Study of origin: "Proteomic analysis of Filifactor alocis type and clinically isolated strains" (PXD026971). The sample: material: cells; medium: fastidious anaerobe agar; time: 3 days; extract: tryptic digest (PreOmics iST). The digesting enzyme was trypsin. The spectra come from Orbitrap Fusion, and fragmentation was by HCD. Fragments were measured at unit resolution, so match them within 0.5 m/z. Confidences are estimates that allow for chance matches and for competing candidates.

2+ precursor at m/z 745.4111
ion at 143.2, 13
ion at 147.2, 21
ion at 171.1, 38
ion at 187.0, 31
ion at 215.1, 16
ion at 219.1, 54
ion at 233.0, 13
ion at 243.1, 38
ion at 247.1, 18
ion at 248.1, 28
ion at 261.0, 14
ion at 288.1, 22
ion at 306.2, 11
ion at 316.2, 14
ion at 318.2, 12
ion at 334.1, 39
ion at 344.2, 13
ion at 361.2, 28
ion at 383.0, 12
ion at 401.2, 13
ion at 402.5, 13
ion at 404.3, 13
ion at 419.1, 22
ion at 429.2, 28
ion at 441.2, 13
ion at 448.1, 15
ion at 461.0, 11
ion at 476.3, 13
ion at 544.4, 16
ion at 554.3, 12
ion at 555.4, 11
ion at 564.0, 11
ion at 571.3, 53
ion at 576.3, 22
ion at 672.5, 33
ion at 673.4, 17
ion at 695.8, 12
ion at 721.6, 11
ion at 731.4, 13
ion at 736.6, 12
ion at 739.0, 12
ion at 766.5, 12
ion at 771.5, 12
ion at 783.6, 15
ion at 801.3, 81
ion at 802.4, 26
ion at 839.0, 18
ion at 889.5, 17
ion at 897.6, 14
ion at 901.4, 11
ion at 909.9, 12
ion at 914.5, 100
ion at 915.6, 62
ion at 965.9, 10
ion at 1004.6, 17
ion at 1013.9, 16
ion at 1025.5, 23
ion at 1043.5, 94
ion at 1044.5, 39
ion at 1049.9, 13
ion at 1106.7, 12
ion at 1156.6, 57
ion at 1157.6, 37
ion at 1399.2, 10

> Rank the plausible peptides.
#1 EGFLEIETPILTK | 99%

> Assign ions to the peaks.
914.5: y8
1043.5: y9
801.3: y7
915.6: y8+i
1156.6: y10
571.3: y5
1044.5: y9+i
334.1: b3
1157.6: y10+i
672.5: y6
187.0: b2
248.1: y2
361.2: y3
429.2: b4-H2O
802.4: y7+i
1025.5: y9-H2O
576.3: b5
419.1: a4
147.2: y1
673.4: y6+i
316.2: b3-H2O
401.2: y7²⁺
344.2: y3-NH3
736.6: parent-H2O²⁺
554.3: y5-NH3
306.2: a3
901.4: b8-H2O

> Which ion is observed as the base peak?
Identity of m/z 914.5: y8 - the last 8 residues (IETPILTK), charge 1+.

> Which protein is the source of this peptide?
Aspartate--tRNA ligase (aspS, D6GSA9), residues 163 to 175.